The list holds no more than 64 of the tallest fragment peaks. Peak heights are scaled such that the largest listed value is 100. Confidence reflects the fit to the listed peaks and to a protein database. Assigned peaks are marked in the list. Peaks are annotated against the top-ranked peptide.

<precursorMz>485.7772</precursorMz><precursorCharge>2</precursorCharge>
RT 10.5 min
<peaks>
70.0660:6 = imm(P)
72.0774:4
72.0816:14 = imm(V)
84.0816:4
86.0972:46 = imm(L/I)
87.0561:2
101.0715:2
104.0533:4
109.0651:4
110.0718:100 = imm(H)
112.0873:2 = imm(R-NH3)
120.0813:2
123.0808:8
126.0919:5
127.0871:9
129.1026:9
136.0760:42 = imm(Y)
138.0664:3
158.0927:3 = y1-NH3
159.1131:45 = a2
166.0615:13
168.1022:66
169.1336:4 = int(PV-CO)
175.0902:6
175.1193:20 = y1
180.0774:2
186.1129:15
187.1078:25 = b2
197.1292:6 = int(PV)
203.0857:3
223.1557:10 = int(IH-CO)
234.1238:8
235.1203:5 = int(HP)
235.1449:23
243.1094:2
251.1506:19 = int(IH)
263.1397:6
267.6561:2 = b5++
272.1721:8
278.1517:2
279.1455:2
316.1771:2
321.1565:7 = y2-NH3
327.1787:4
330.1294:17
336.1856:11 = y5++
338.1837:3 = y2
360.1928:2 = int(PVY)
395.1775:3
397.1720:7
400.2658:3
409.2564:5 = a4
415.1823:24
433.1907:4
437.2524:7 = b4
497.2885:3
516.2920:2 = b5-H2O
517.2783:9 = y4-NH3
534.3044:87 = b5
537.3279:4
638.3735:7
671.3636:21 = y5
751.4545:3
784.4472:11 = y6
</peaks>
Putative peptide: SVIHPVYR
Estimated confidence: secure, 99%
Modifications: none
Theoretical neutral mass: 969.5396 Da
Mass error: +0.3 ppm
Explained intensity: 64%
Bonds covered: 6 of 7
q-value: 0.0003
From protein: Small ribosomal subunit protein uS17 (rpsQ, A0A0K2G9L5)
Position in protein: 30-37
Organism: Nitrospira moscoviensis
Measured neutral mass: 969.540 Da
Probable co-eluting peptide: YVAMGGQITHKPR/3 at m/z 486.60, with 263.1397 (b2); 272.1721 (y2); 400.2658 (y3); 537.3279 (y4); 638.3735 (y5); 751.4545 (y6)

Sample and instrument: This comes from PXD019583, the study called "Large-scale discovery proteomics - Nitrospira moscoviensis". The biological material was derived from Nitrospira moscoviensis. Experimental condition: strain: M-1; genome: NZ_CP011801.1; material: cells; medium: NOB mineral salts medium with nitrite; setting: membrane bioreactor, steady state; extract: membrane protein fraction (DDM solubilised). The protein sample was treated with trypsin for digestion. Instrument: Q Exactive.